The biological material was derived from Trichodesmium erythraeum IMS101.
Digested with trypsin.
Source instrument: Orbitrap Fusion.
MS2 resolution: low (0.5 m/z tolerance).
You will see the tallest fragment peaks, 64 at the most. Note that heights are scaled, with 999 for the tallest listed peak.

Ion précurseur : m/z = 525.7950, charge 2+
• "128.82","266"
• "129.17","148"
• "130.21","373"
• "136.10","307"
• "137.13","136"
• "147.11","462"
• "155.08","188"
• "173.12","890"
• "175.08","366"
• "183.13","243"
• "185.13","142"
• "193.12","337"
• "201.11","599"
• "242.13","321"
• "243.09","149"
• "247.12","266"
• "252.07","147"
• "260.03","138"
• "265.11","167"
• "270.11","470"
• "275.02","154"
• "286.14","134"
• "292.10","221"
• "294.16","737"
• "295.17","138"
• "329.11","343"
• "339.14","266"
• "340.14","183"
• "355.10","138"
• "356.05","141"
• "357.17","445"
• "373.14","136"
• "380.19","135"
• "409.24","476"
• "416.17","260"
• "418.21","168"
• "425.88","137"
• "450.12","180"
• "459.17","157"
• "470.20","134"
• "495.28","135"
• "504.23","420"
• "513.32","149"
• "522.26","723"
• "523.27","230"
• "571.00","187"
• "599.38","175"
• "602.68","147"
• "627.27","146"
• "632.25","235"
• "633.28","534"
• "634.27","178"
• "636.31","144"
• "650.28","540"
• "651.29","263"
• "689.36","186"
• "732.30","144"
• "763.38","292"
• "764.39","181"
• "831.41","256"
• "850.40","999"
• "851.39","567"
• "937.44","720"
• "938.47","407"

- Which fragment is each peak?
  {"y1 +K": 147.11, "y2 +F": 294.16, "y3 +D": 409.24, "y4 +L": 522.26, "y5 +Q": 650.28, "y6 +I": 763.38, "y7 +S": 850.40, "y7++": 425.88, "y8 +S": 937.44, "b2 +LS": 201.11, "y1-H2O": 129.17, "b2-H2O": 183.13, "b3-H2O": 270.11, "a2": 173.12, "y4 M+1": 523.27, "y5 M+1": 651.29, "y6 M+1": 764.39, "y7 M+1": 851.39, "y8 M+1": 938.47}

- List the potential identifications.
  LSSIQLDFK, probability 0.99

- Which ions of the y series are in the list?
  y1, y2, y3, y4, y5, y6, y7 and y8.

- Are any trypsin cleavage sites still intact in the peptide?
  No site was missed.